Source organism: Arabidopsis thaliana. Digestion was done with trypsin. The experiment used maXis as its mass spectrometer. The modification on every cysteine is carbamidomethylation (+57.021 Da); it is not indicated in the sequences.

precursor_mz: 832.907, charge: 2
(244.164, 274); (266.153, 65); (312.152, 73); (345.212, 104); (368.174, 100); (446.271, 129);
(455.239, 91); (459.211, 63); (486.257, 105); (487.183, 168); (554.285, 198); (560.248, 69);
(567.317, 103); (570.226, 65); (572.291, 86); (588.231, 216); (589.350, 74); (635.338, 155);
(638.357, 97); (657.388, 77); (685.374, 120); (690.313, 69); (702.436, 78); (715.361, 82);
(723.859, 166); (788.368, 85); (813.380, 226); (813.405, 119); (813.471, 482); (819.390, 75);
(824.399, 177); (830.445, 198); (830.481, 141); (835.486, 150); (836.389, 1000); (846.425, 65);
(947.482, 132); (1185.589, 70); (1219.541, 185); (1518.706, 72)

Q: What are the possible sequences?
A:
1. AFFNTHKEEDWLK [99%]

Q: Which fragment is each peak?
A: y3 446.271; y11^2 723.859; y6 819.390; precursor-17^2 824.399; b7 846.425; y7 947.482; y9 1185.589; b10 1219.541; b12 1518.706

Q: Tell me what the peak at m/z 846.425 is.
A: m/z 846.425 is b7: the first 7 residues (AFFNTHK), charge 1+.